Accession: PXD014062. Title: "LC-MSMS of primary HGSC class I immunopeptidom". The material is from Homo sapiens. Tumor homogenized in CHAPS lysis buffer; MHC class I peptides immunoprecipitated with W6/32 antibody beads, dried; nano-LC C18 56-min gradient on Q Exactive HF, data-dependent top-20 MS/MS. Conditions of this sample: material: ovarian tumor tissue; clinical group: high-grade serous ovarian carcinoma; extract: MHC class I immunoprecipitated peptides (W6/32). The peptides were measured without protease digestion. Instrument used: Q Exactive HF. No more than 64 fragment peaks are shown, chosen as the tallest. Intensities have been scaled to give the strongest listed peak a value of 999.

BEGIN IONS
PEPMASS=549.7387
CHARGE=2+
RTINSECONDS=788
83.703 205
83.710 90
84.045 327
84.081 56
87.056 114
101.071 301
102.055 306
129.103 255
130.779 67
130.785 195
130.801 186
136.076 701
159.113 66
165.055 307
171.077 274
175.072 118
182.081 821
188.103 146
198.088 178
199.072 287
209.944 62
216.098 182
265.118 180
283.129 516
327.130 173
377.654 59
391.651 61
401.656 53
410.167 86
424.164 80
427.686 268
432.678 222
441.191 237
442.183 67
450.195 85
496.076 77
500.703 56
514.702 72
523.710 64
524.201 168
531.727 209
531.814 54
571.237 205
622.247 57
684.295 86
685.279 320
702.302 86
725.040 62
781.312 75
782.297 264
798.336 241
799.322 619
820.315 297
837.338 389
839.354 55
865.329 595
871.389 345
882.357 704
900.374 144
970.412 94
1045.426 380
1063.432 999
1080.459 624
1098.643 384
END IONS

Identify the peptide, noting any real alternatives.
QSEKDNNTY
Confidence: 99%
Also possible: none

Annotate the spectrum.
imm E-H2O (84.045), imm K-NH3 (84.081), imm N (87.056), a1+ (101.071), imm E (102.055), imm Y (136.076), y1+ (182.081), a2+ (188.103), b2-H2O+ (198.088), b2-NH3+ (199.072), b2+ (216.098), y2-H2O+ (265.118), y2+ (283.129), b3-H2O+ (327.130), b8-H2O++ (450.195), b5-NH3+ (571.237), b6-H2O+ (684.295), b6-NH3+ (685.279), b6+ (702.302), b7-H2O+ (798.336), b7-NH3+ (799.322), b8-NH3+ (900.374), y8+ (970.412)

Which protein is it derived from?
Immunoglobulin superfamily member 6 (IGSF6, O95976), residues 221 to 229.

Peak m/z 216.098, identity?
The signal at m/z 216.098 corresponds to b2+, namely the first 2 residues (QS), charge 1+.

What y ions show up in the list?
y1, y2 and y8.

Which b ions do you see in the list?
b2 and b6.